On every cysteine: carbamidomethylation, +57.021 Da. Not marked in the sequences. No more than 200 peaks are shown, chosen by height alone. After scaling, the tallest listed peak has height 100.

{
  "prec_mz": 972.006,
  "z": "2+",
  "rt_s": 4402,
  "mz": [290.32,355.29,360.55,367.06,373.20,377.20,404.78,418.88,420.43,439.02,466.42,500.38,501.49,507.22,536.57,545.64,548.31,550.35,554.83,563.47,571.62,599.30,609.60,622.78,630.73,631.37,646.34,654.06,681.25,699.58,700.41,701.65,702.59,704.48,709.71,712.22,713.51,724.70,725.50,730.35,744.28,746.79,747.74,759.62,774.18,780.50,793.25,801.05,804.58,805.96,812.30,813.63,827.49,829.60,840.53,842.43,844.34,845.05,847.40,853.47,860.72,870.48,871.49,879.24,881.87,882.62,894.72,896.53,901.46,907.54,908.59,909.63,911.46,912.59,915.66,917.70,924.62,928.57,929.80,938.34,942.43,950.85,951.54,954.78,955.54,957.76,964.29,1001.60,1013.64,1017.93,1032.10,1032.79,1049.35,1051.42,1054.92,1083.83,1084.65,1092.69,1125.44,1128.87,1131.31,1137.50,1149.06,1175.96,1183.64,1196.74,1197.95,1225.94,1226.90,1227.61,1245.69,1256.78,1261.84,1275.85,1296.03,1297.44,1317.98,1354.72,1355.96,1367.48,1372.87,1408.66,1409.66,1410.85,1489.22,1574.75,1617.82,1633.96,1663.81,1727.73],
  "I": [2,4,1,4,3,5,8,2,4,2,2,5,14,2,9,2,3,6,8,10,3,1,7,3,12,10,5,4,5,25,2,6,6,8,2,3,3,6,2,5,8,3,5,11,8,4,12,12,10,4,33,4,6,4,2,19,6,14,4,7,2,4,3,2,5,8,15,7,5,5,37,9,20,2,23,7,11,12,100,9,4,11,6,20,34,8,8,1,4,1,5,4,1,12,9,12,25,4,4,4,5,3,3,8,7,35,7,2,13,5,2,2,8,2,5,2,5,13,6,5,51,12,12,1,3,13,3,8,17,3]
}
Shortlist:
  TYGNVLVLDGVIQCTER(+6.02) (prob. 0.99)
Formula: C77[13C]6H137N23O28S; Calculated mass: 1941.9925 Da; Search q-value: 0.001; Neutral mass: 1941.997 Da; Order taken from the database: T1-V5, L6-V7, D9-G10, C14-T15, E16-R17
Assigned peaks: b6-NH3 = 631.37, y5 = 699.58, y5 13C = 700.41, b7-NH3 = 730.35, y6 = 812.30, b8 = 860.72, y7 = 911.46, y7 13C = 912.59, y8-NH3 = 951.54, b9-H2O = 957.76, b10 = 1032.79, y9 = 1083.83, y10 = 1196.74, b12-H2O = 1226.90, b13-H2O = 1354.72, b13 = 1372.87, y12 = 1408.66, y12 13C = 1409.66, b15 = 1633.96

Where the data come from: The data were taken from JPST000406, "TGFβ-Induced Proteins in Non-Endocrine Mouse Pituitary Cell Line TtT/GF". The origin of the sample is Mus musculus. Protease used: trypsin. Run on LTQ Orbitrap. Fragment tolerance: 0.5 m/z.